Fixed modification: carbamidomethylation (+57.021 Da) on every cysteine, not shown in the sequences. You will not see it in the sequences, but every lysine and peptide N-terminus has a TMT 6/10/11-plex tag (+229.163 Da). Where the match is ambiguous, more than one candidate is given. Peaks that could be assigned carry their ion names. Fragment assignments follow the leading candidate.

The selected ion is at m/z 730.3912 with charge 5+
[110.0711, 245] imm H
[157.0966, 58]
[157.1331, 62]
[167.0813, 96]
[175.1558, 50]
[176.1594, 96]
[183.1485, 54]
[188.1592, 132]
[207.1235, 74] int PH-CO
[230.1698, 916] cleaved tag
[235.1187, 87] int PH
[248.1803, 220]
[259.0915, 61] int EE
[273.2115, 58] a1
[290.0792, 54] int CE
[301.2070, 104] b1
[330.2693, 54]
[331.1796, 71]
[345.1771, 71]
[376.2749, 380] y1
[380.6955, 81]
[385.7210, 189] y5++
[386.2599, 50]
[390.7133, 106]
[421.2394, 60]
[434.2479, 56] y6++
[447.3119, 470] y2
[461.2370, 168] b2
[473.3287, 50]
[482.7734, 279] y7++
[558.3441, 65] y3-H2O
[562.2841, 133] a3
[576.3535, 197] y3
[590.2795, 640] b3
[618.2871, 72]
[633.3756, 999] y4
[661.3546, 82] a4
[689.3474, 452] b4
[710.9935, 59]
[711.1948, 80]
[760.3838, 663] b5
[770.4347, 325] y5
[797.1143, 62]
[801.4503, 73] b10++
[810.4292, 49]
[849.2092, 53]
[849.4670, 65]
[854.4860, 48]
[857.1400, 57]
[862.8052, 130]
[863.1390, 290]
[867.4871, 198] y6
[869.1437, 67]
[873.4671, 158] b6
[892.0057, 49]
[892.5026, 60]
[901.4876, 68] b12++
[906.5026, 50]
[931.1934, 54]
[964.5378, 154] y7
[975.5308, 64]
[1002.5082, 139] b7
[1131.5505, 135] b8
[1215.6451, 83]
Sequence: ACEVALEEIKAET[Phospho]EKQSPPHGEAK
Reliability: 75%
Other candidates: ACEVALEEIKAETEKQS[Phospho]PPHGEAK (confidence 20%)
The fragments leave the site open.
From protein: Brefeldin A-inhibited guanine nucleotide-exchange protein 1 (ARFGEF1, Q9Y6D6)
Protein's organism: Homo sapiens

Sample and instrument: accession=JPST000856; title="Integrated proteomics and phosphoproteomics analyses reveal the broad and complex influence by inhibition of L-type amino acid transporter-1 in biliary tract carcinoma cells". The sample originates from Homo sapiens. Sample details: strain: KKU-213; material: biliary tract cancer cells; extract: IMAC phosphopeptide enrichment. The protein sample was treated with trypsin for digestion. Recorded on Q Exactive.